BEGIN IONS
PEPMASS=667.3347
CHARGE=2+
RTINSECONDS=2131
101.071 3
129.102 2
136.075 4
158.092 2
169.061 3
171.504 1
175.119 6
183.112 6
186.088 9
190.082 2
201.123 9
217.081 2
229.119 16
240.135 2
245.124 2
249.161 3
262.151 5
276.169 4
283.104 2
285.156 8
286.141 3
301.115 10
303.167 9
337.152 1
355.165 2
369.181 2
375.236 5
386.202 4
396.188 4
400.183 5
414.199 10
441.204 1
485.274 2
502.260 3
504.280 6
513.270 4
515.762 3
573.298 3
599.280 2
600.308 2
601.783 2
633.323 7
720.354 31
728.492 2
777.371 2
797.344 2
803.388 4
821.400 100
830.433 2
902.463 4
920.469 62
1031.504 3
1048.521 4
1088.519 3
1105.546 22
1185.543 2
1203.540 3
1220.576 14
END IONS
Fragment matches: 175.12 is y1 +R; 262.15 is y2 +S; 375.24 is y3 +L; 504.28 is y4 +E; 633.32 is y5 +E; 720.35 is y6 +S; 821.40 is y7 +T; 920.47 is y8 +V; 1048.52 is y9 +Q; 1105.55 is y10 +G; 1220.58 is y11 +D; 229.12 is b2 +LD; 286.14 is b3 +G; 414.20 is b4 +Q; 513.27 is b5 +V; 158.09 is y1-NH3; 245.12 is y2-NH3; 803.39 is y7-H2O; 902.46 is y8-H2O; 1031.50 is y9-NH3; 515.76 is y9-H2O^2; 1088.52 is y10-NH3; 1203.54 is y11-NH3; 601.78 is y11-H2O^2; 396.19 is b4-H2O; 201.12 is a2; 386.20 is a4; 485.27 is a5; 186.09 is int GQ; 217.08 is int SE; 285.16 is int GQV; 301.12 is int DGQ; 400.18 is int DGQV; 101.07 is Imm-Q
Interpretation: LDGQVTSEELSR
Posterior probability: 99%
Modifications: none | Calculated monoisotopic mass: 1332.6521 Da | Cleavages seen: 11 of 11 | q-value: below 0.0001 | Neutral mass: 1332.655 Da | Order not shown by the fragments: none

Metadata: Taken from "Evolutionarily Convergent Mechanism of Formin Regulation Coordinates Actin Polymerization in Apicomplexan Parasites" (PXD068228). Sample origin: Toxoplasma gondii ME49. The study asks how formin 1 (FRM1) in Toxoplasma gondii is positioned at the parasite apex and regulated during the switch from intracellular replication to motility. Proteins bound to beads, likely co-purifying with FRM1, were identified by mass spectrometry; this revealed a complex with a protein methyltransferase. Conditions of this sample: strain: ME49; extract: in-gel tryptic digest. The proteins were cleaved with trypsin. What were the spectra measured on? Orbitrap Eclipse.